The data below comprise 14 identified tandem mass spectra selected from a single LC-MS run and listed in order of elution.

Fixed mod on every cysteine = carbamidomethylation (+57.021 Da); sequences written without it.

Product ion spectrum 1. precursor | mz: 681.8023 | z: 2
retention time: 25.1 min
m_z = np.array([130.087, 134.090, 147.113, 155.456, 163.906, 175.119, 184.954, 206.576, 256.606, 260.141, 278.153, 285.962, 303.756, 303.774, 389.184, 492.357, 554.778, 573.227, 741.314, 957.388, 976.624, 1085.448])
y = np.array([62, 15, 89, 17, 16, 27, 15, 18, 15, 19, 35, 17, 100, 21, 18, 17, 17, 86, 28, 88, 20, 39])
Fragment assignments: 147.113 y1 +K, 278.153 y2 +M, 573.227 b5, 741.314 b7 +PA, 957.388 b9 +TD, 1085.448 b10 +Q, 130.087 y1-NH3, 260.141 y2-H2O, 389.184 y3-NH3
Top candidate: [Acetyl]-GDSRDPATDQMK - very likely
Chemical formula: C53H87N17O23S
Taxon: Equus caballus
Residues the ladder does not order: G1-D5, P6-A7, T8-D9

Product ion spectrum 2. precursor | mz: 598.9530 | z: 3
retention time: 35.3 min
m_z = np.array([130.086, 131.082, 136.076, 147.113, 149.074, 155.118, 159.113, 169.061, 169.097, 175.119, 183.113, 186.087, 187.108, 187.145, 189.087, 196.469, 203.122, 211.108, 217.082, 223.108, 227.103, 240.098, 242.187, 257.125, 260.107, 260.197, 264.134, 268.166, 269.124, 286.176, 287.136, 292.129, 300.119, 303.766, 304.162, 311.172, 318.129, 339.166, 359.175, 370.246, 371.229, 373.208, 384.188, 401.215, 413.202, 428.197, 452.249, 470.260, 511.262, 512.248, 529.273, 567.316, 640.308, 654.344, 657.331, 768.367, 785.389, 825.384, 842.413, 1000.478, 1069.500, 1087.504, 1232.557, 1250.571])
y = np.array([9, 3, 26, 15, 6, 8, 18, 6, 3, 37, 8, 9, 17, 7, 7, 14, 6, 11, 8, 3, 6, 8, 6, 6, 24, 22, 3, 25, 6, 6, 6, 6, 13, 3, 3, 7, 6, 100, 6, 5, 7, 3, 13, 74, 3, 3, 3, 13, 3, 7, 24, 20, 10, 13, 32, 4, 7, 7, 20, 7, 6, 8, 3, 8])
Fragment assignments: 175.119 y1 +R, 304.162 y2 +E, 401.215 y3 +P, 529.273 y4 +Q, 657.331 y5 +Q, 785.389 y6 +Q, 842.413 y7 +G, 1000.478 y9 +GT, 1087.504 y10 +S, 1250.571 y11 +Y, 187.108 b2 +VS, 286.176 b3 +V, 287.136 y2-NH3, 384.188 y3-NH3, 511.262 y4-H2O, 512.248 y4-NH3, 640.308 y5-NH3, 768.367 y6-NH3, 825.384 y7-NH3, 1069.500 y10-H2O, 1232.557 y11-H2O, 169.097 b2-H2O, 268.166 b3-H2O, 159.113 a2, 186.087 internal GQ, 227.103 internal PE, 257.125 internal QQ, 260.107 internal MQ, 264.134 internal QY-CO, 292.129 internal QY, 359.175 internal VMQ, 136.076 imm Y
Top candidate: VSVMQYSGTGQQQPER - near certain
Chemical formula: C74H119N23O27S
Taxon: Equus caballus
Residues the ladder does not order: V1-S2, M4-Q5, G8-T9

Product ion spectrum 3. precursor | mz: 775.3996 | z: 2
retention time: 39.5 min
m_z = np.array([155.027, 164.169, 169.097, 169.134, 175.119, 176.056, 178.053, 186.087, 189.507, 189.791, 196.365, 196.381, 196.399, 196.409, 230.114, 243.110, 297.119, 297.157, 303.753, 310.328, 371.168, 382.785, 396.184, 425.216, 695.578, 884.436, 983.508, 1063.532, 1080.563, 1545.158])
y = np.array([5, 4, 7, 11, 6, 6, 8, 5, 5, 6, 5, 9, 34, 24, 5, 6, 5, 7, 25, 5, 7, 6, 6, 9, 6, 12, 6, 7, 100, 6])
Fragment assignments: 175.119 y1 +R, 884.436 y8, 983.508 y9 +V, 1080.563 y10 +P, 243.110 b3 +GGQ, 371.168 b5 +AG, 1063.532 y10-NH3, 297.119 b4-NH3, 186.087 internal GQ
Top candidate: GGQAGVPVGPGLCPQR - very likely
Chemical formula: C65H108N22O20S
Taxon: Equus caballus
Residues the ladder does not order: G1-Q3, A4-G5, G9-Q15

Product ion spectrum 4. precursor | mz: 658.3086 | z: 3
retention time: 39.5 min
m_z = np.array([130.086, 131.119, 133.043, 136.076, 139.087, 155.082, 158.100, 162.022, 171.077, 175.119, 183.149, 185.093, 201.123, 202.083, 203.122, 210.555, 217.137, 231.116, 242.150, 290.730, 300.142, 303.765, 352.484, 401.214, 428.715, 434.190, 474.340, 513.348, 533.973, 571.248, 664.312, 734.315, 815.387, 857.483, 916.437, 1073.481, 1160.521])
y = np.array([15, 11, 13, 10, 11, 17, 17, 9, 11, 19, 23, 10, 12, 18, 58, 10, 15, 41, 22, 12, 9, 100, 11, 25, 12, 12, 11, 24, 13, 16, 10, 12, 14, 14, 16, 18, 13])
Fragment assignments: 434.190 y4, 571.248 y5 +H, 734.315 y6 +Y, 1073.481 y9 +PIE, 1160.521 y10 +S, 242.150 b2 +IQ, 130.086 y1-NH3, 133.043 imm C(cam), 136.076 imm Y
Top candidate: IQSNCPLSPIEYHGDDK - very likely
Chemical formula: C84H129N23O30S
Taxon: Equus caballus
Residues the ladder does not order: I1-Q2, S3-L7, P9-E11, G14-K17

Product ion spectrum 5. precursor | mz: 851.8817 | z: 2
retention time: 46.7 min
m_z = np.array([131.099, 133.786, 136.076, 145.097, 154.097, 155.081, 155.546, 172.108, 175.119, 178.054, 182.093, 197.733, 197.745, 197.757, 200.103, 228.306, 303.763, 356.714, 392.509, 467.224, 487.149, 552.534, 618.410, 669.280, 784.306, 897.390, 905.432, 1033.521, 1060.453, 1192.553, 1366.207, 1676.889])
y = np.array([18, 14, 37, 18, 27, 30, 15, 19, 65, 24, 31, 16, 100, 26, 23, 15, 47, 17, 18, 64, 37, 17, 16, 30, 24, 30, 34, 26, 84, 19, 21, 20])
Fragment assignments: 175.119 y1 +R, 467.224 y3 +YE, 669.280 y5 +SD, 784.306 y6 +D, 897.390 y7 +L, 1060.453 y8 +Y, 200.103 b2 +QA, 182.093 b2-H2O, 172.108 a2, 136.076 imm Y
Top candidate: QALNTDYLDSDYER - near certain
Chemical formula: C72H107N19O29
Taxon: Equus caballus
Residues the ladder does not order: Q1-A2, L3-D6, S10-D11, Y12-E13

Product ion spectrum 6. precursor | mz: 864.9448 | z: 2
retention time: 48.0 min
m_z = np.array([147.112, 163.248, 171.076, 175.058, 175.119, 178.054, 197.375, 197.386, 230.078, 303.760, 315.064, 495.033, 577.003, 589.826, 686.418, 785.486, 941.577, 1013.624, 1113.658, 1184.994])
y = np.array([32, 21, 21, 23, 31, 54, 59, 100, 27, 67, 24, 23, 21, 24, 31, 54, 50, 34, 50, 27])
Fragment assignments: 175.119 y1 +R, 686.418 y6, 785.486 y7 +V, 941.577 y9 +GV, 1113.658 y11 +TA, 230.078 b2 +ND
Top candidate: NDQEETAGVVSTPLIR - very likely
Chemical formula: C72H121N21O28
Residues the ladder does not order: N1-D2, Q3-E5, T6-A7, G8-V9, S11-I15

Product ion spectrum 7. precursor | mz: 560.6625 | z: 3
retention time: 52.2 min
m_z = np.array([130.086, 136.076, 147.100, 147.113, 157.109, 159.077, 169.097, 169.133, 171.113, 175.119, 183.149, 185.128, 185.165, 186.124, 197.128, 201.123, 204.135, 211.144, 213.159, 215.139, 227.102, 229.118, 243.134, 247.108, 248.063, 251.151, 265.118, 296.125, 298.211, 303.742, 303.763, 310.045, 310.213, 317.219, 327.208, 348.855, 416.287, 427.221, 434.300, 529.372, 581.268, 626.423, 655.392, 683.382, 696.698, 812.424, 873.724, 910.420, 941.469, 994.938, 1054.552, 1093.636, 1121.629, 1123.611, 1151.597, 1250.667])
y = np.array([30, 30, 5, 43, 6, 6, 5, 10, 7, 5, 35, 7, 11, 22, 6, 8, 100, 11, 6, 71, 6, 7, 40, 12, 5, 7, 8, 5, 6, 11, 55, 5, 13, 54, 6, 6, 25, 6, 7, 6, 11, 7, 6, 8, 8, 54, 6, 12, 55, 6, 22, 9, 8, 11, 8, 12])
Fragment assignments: 147.113 y1 +K, 204.135 y2 +G, 317.219 y3 +L, 416.287 y4 +V, 529.372 y5 +I, 626.423 y6 +P, 243.134 b2 +IE, 1054.552 b9, 1151.597 b10 +P, 130.086 y1-NH3, 186.124 y2-H2O, 215.139 a2, 1123.611 a10, 171.113 internal LG, 183.149 internal PI-CO, 185.165 internal IV-CO, 211.144 internal PI, 213.159 internal IV, 310.213 internal PIV
Top candidate: IEEIRLEGNPIVLGK - near certain
Chemical formula: C75H130N20O23
Taxon: Equus caballus
Residues the ladder does not order: I1-E2, E3-N9

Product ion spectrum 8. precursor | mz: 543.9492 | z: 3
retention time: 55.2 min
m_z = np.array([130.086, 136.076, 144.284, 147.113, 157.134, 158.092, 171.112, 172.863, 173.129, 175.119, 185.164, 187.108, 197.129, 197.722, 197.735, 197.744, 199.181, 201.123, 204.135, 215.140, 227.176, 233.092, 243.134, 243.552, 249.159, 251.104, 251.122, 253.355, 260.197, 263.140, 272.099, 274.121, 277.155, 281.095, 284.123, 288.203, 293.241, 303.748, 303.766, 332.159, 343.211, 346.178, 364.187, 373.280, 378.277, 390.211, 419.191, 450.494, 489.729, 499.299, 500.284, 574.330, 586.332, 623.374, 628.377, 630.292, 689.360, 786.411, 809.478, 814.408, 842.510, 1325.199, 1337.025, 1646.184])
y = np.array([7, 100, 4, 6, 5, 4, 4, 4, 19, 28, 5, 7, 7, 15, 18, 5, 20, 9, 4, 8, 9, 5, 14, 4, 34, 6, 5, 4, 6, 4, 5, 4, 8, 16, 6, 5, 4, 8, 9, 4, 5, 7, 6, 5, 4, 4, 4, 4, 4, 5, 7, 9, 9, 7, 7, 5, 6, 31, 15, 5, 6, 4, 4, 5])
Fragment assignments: 175.119 y1 +R, 390.211 y3 +QS, 574.330 y5 +AL, 689.360 y6 +D, 786.411 y7 +P, 243.134 b2 +LE, 630.292 b5 +ICN, 158.092 y1-NH3, 215.140 a2
Top candidate: LEICNLTPDALQSR - near certain
Chemical formula: C68H116N20O24S
Taxon: Equus caballus
Residues the ladder does not order: L1-E2, I3-N5, L6-T7, A10-L11, Q12-S13
Probable second peptide in the scan: LYSVSYLLK/2 at m/z 543.32, with 147.113 y1, 260.197 y2, 277.155 b2, 364.187 b3, 373.280 y3, 623.374 y5, 809.478 y7

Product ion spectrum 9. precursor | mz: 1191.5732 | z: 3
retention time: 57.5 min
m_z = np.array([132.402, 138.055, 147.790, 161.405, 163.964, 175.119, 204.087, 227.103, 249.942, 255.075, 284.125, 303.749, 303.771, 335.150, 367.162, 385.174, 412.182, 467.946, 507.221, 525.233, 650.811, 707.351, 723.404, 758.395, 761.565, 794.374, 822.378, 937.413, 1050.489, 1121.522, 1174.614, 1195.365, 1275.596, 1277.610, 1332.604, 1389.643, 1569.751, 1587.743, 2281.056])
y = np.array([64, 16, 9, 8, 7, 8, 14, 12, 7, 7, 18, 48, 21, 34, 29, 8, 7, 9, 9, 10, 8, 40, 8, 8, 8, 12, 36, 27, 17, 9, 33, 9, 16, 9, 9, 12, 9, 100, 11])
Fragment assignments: 175.119 y1 +R, 335.150 y2 +C, 707.351 y6, 822.378 y7 +D, 937.413 y8 +D, 1050.489 y9 +L, 1121.522 y10 +A, 1275.596 y12 +PG, 1389.643 y14 +GG, 1587.743 y16 +PT, 794.374 y16^2+, 227.103 internal PE, 284.125 internal PEG, 385.174 internal PEGT
Top candidate: LASPSGSTSSGLEVVAPEGTSAPTGGPGALDDSATICR - very likely
Chemical formula: C147H242N42O59S
Taxon: Equus caballus
Residues the ladder does not order: L1-A22, P23-T24, P27-G28, S33-I36

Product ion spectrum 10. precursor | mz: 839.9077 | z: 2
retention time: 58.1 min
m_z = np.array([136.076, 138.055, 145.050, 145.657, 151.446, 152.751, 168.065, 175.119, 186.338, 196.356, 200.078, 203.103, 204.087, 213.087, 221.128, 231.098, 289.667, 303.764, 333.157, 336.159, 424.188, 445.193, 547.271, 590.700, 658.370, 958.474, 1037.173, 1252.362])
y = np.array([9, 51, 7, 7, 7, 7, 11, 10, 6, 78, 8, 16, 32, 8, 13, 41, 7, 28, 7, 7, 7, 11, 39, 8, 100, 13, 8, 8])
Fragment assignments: 175.119 y1 +R, 658.370 y5, 958.474 y8 +NAD, 231.098 b2 +TE, 445.193 b4 +VD, 213.087 b2-H2O, 203.103 a2, 136.076 imm Y
Top candidate: TEVDLYNADPLICR - very likely
Chemical formula: C72H115N19O25S
Taxon: Equus caballus
Residues the ladder does not order: T1-E2, V3-D4, L5-Y6, N7-D9, P10-C13

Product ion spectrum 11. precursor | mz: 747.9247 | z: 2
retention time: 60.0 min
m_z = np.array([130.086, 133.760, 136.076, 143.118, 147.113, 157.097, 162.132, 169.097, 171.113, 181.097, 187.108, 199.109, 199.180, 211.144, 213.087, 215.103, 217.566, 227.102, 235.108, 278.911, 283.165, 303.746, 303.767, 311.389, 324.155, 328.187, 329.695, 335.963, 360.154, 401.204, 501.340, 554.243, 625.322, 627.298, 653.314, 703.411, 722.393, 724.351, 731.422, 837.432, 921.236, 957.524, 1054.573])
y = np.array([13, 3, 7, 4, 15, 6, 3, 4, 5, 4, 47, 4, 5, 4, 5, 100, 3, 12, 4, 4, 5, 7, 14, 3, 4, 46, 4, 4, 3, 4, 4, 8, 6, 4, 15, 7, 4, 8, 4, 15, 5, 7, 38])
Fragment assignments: 147.113 y1 +K, 501.340 y5, 731.422 y7 +TE, 957.524 y9 +PE, 1054.573 y10 +P, 215.103 b2 +DV, 328.187 b3 +L, 130.086 y1-NH3, 187.108 a2, 143.118 internal VA-CO, 171.113 internal VA, 199.109 internal PE-CO, 211.144 internal LP, 227.102 internal PE, 324.155 internal PPE, 401.204 internal TEVA, 554.243 internal PPETE, 627.298 internal PETEVA, 653.314 internal PPETEV
Top candidate: DVLLPPETEVALAK - near certain
Chemical formula: C68H115N15O22
Taxon: Equus caballus
Residues the ladder does not order: D1-V2, P6-E7, T8-E9, V10-A13

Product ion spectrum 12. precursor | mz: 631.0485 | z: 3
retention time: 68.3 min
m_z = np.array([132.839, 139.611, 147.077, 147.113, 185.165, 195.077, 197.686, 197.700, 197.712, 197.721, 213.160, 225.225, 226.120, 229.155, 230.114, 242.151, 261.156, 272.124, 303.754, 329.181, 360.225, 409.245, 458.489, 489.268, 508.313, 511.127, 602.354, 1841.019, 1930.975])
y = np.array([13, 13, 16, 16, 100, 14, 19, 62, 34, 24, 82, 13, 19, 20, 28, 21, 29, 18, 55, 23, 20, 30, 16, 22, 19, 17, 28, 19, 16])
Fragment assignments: 147.113 y1 +K, 261.156 y2 +N, 360.225 y3 +V, 489.268 y4 +E, 602.354 y5 +I, 213.160 b2 +IV, 185.165 a2, 329.181 internal VTQ, 409.245 internal PPTI, 508.313 internal PPTIV
Top candidate: IVLQPPTIVTQVIEVNK - very likely
Chemical formula: C87H151N21O25
Taxon: Equus caballus
Residues the ladder does not order: I1-V2, L3-V12

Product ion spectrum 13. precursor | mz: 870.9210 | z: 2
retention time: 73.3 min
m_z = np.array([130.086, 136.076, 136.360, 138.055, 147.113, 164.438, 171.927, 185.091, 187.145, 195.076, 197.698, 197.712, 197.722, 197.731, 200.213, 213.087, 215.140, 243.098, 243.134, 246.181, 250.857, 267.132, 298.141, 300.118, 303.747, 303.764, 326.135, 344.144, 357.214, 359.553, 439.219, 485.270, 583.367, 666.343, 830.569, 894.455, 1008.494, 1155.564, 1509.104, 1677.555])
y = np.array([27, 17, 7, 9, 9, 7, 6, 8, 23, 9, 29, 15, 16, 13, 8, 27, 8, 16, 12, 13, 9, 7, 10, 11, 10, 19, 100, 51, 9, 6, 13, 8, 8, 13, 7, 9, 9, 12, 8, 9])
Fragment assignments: 147.113 y1 +K, 246.181 y2 +V, 666.343 y5 +YQE, 894.455 y7 +DI, 1008.494 y8 +N, 1155.564 y9 +F, 243.098 b2 +[Acetyl]-AE, 344.144 b3 +T, 130.086 y1-NH3, 357.214 y3-H2O, 485.270 y4-H2O, 326.135 b3-H2O, 439.219 b4-H2O, 187.145 internal TL-CO, 215.140 internal TL, 243.134 internal LE, 136.076 imm Y
Top candidate: [Acetyl]-AETLEFNDIYQEVK - near certain
Chemical formula: C78H117N17O28
Taxon: Equus caballus
Residues the ladder does not order: A1-E2, L4-E5, D8-I9, Y10-E12

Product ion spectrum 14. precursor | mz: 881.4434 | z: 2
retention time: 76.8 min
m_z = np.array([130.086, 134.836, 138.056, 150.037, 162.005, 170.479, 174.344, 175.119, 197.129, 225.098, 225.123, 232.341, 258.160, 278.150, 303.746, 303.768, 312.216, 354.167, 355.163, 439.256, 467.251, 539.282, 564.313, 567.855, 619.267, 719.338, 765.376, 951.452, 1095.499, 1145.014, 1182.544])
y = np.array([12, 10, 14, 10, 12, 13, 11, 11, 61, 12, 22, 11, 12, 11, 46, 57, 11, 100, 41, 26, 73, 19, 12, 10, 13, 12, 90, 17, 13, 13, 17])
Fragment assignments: 539.282 y4, 765.376 y6 +PE, 951.452 y7 +W, 1095.499 y9 +GS, 1182.544 y10 +S, 225.123 b2 +[Gln->pyro-Glu]-QI, 354.167 b3 +E, 467.251 b4 +I, 130.086 y1-NH3, 197.129 a2, 439.256 a4, 355.163 internal PEQ
Top candidate: [Gln->pyro-Glu]-QIEILSGSWPEQTYK - near certain
Chemical formula: C81H120N18O26
Taxon: Equus caballus
Residues the ladder does not order: Q1-I2, G7-S8, P10-E11, Q12-K15

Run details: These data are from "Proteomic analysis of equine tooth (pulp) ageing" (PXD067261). organism=Equus caballus. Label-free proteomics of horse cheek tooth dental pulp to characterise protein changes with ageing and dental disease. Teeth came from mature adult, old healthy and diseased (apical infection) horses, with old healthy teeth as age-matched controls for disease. Experimental condition: material: dental pulp of cheek tooth; extract: guanidine hydrochloride extract. Peptides were generated by digestion with trypsin. Instrument: Q Exactive HF.